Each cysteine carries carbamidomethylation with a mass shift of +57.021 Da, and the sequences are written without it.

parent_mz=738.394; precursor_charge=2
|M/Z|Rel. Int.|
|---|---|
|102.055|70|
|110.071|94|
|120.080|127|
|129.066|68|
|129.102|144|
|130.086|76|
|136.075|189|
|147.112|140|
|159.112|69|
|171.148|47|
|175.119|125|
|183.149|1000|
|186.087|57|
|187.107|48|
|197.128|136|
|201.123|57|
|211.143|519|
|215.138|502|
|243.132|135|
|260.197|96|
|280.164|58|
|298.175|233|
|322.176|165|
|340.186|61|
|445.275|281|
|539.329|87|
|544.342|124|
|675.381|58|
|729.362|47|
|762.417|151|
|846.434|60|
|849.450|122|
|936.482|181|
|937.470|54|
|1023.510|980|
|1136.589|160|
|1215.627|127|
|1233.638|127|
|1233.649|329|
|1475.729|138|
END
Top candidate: ELPLSSSSMVGQLK (almost certain, 99%)
PTMs: none
Order not shown by the fragments: E1-L2, G11-Q12
Peaks accounted for: 147.11 [y1], 260.20 [y2], 445.28 [y4], 544.34 [y5], 675.38 [y6], 762.42 [y7], 849.45 [y8], 936.48 [y9], 1023.51 [y10], 1136.59 [y11], 1233.65 [y12], 243.13 [b2], 340.19 [b3], 129.10 [y1-18], 130.09 [y1-17], 1215.63 [y12-18], 322.18 [b3-18], 102.06 [a1], 215.14 [a2], 183.15 [int(LP-28)], 186.09 [int(GQ)], 201.12 [int(LS)], 211.14 [int(LP)], 280.16 [int(PLS-18)], 298.18 [int(PLS)]

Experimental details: The digesting enzyme was trypsin. Run on Q Exactive. Note that fragments of known charge are reported as if singly charged.